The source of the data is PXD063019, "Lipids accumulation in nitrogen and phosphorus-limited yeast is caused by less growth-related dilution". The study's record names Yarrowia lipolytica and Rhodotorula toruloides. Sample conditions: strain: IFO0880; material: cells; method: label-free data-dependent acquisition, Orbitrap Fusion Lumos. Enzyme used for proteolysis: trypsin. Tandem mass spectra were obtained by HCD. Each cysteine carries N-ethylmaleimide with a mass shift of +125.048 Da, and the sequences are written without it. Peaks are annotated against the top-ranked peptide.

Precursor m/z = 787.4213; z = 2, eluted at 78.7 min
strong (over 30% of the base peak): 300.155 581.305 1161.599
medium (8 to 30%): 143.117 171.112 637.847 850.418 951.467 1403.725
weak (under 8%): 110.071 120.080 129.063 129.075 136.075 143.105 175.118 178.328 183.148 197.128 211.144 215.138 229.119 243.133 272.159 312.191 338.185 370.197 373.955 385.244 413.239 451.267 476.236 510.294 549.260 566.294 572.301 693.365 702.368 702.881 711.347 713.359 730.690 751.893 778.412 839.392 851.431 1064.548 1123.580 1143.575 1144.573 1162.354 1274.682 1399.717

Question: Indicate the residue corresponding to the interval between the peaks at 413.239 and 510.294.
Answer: The peaks are 97.055 apart, matching proline (P) with residue mass 97.053.

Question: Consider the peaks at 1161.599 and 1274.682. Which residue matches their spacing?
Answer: Gap: 113.083 | Match: leucine or isoleucine (L/I) | Residue mass: 113.084

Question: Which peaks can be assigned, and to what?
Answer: 110.07: imm. H; 120.08: imm. F; 136.08: imm. Y; 143.12: a2; 171.11: b2; 175.12: y1; 183.15: int LP-CO; 197.13: int LT-H2O; 211.14: int LP; 215.14: int LT; 229.12: int VE; 243.13: int EL; 272.16: a3; 300.16: b3; 312.19: int PLT; 338.19: y2; 385.24: a4; 413.24: b4; 451.27: y3; 476.24: y7 2+; 510.29: b5; 549.26: y4-NH3; 566.29: y4; 572.30: y9-H2O 2+; 581.31: y9 2+; 637.85: y10 2+; 693.37: y11-H2O 2+; 702.37: y11 2+; 711.35: int PLTHFD; 713.36: y5; 778.41: p-H2O 2+; 850.42: y6; 951.47: y7; 1064.55: y8; 1123.58: b10; 1144.57: y9-NH3; 1161.60: y9; 1274.68: y10; 1399.72: b12; 1403.73: y11

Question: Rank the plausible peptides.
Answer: {"AVELPLTHFDLYR": "very strong, 99%"}

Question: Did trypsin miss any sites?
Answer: None.

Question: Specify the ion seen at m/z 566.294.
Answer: m/z: 566.294 | Ion: y4 | Description: the last 4 residues (DLYR), charge 1+

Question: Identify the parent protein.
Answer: 26S proteasome regulatory subunit 6B homolog (Rt10032_c09g3752, A0A511KIK3, Rhodotorula toruloides), residues 175 to 187; the same sequence is also encoded elsewhere (other genes: 2).